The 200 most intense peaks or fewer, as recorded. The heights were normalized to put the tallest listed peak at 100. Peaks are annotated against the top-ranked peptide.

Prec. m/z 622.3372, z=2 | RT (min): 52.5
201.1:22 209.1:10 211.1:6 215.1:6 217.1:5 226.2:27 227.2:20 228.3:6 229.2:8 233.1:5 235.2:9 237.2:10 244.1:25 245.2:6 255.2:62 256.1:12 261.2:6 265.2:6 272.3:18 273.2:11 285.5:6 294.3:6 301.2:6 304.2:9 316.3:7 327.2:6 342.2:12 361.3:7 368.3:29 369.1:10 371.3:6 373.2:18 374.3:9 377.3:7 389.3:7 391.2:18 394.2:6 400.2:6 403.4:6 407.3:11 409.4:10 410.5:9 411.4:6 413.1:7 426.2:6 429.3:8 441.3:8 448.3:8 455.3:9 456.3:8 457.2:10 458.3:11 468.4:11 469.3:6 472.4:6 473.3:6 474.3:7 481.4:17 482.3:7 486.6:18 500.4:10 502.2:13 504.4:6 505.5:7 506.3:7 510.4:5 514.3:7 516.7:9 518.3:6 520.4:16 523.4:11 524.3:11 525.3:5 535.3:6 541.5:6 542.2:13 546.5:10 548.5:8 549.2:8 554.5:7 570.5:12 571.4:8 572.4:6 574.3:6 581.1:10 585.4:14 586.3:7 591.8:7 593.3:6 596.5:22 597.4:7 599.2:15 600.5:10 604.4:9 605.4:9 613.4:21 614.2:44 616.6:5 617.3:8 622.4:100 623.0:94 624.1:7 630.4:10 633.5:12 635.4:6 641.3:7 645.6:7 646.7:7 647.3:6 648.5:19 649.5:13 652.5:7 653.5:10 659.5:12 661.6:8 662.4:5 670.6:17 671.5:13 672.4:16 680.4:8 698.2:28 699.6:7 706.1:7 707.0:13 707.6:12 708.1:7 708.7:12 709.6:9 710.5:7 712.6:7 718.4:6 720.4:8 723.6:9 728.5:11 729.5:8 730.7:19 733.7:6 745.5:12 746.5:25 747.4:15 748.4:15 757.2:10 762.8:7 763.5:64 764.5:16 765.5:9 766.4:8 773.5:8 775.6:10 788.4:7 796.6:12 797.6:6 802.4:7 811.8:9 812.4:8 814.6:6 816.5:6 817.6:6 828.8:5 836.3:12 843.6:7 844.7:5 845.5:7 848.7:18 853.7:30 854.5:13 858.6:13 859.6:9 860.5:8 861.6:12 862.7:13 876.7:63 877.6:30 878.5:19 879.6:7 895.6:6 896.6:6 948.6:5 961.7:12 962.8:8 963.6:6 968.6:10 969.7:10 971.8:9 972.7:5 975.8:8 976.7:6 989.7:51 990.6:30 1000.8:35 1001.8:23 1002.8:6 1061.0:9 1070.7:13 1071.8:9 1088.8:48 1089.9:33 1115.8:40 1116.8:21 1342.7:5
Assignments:
- 255.2: y2
- 368.3: y3
- 481.4: y4
- 596.5: y5
- 709.6: y6
- 796.6: y7
- 853.7: y8
- 1000.8: y9
- 1115.8: y10
- 448.3: b4
- 535.3: b5
- 648.5: b6
- 763.5: b7
- 876.7: b8
- 989.7: b9
- 1088.8: b10
- 226.2: b2-H2O
- 745.5: b7-H2O
- 746.5: b7-NH3
- 858.6: b8-H2O
- 1070.7: b10-H2O
- 613.4: prec-H2O++
- 369.1: y3 isotope
- 482.3: y4 isotope
- 597.4: y5 isotope
- 747.4: b7-NH3 isotope
- 764.5: b7 isotope
- 797.6: y7 isotope
- 854.5: y8 isotope
- 877.6: b8 isotope
- 990.6: b9 isotope
- 1001.8: y9 isotope
- 1071.8: b10-H2O isotope
- 1089.9: b10 isotope
- 1116.8: y10 isotope
Putative peptide: KDFGSIDILVH - 99%
PTMs: none | Elemental formula: C57H90N14O17 | Theoretical neutral mass: 1242.6608 Da | Explained intensity: 33% | Neutral mass: 1242.660 Da | Order not shown by the fragments: none

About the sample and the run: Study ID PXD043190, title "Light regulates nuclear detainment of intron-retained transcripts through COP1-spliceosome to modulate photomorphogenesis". The sample under study is from Arabidopsis thaliana. Sample conditions: genotype: DCS4 overexpression (Flag tag); treatment: immunoprecipitation bait DCS4 (Flag tag). The enzyme used for digestion was trypsin. Instrument used: Orbitrap Fusion. Fragmentation used: HCD. Fragments were measured at unit resolution, so match them within 0.5 m/z.